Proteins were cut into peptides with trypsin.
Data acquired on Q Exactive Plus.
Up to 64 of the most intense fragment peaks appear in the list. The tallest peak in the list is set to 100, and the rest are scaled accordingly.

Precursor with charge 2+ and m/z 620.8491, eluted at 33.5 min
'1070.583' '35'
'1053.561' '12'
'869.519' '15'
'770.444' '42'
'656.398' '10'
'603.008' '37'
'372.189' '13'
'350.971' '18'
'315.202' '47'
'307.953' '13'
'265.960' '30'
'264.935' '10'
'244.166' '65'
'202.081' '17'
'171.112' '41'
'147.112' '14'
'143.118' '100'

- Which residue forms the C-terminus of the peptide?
  K, that is, lysine.

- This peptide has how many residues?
  Length: 12 residues.

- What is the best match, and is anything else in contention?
  AVSNVNEVIAPK (prob. 0.99)

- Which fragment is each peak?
  147.112	y(1)
244.166	y(2)
315.202	y(3)
656.398	y(6)
770.444	y(7)
869.519	y(8)
1070.583	y(10)
171.112	b(2)
372.189	b(4)
1053.561	y(10)-NH3
143.118	a(2)
202.081	internal-SN

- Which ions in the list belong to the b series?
  b2 and b4.